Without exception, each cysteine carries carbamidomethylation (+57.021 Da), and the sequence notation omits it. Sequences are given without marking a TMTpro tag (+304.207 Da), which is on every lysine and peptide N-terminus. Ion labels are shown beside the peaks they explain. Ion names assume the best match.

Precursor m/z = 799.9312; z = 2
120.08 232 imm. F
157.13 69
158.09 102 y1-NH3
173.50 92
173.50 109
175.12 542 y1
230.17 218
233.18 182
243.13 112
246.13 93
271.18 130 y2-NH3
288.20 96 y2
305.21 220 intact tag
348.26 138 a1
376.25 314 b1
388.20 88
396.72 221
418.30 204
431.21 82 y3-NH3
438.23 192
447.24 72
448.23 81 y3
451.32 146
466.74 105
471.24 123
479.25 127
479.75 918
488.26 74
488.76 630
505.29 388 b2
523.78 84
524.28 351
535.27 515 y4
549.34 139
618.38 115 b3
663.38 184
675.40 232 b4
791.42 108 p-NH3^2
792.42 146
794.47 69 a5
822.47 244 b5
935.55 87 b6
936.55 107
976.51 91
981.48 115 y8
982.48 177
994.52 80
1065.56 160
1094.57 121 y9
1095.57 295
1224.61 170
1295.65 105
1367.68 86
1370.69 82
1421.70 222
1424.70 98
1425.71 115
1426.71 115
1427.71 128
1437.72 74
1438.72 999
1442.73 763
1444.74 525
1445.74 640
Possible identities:
- AELGFLESCLR, 99%
PTMs: only the fixed ones
Formula: C64[13C]7H116N16[15N]2O21S
Precursor error: +1.2 ppm
Bonds covered: 10 of 10
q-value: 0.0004
Organism: Rattus norvegicus
Residues whose order the peaks leave open: none

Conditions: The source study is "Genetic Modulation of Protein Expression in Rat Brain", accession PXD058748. Sample from Rattus norvegicus. Conditions of this sample: material: whole brain. Enzymatic digestion was performed using trypsin. Acquisition details: instrument Orbitrap Fusion, fragmentation HCD.